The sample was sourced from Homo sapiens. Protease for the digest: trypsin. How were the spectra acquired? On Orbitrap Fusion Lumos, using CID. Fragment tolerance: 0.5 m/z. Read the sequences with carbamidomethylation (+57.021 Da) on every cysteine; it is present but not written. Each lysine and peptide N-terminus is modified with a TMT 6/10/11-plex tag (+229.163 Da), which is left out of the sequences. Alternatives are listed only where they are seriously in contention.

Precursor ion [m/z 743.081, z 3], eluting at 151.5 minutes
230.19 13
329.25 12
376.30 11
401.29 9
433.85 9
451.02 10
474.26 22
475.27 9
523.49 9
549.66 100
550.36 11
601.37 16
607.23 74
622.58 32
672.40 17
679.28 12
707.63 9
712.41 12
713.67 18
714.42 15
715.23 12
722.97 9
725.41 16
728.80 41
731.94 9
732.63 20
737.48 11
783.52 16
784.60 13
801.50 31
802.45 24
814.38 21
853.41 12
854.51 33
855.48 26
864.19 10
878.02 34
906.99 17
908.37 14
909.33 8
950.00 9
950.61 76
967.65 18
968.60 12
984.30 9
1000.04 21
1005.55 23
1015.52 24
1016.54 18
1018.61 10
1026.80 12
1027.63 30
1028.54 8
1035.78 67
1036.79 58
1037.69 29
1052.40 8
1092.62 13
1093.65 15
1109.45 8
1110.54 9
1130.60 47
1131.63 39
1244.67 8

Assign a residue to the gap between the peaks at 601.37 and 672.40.
That is a gap of 71.03, so it matches alanine (A) (residue mass 71.04).

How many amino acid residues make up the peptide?
Number of residues: 19.

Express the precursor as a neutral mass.
(m/z − 1.00728) × 3 = 2226.221 Da.

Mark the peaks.
474.26 y4, 549.66 y10 2+, 607.23 y11 2+, 814.38 y15 2+, 950.00 y18 2+, 329.25 b1, 601.37 b4, 672.40 b5, 801.50 b6, 1015.52 b8, 1130.60 b9, 622.58 b10 2+, 679.28 b11 2+, 712.41 y6-NH3, 854.51 y8-NH3, 783.52 b6-H2O or y7-NH3, 967.65 b17-H2O 2+ or y9-NH3, 737.48 parent-H2O 3+, 475.27 y4 isotope, 1016.54 b8 isotope, 1131.63 b9 isotope

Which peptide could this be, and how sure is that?
1. VSGQAEVDDILAAVRPTTR: firm, 99%

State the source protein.
Selenocysteine lyase (SCLY, Q96I15), residues 171 to 189.

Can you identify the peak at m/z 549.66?
Ion: y10 2+. m/z: 549.66. Corresponds to the last 10 residues (ILAAVRPTTR), charge 2+.

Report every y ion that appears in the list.
y4, y10, y11, y15 and y18.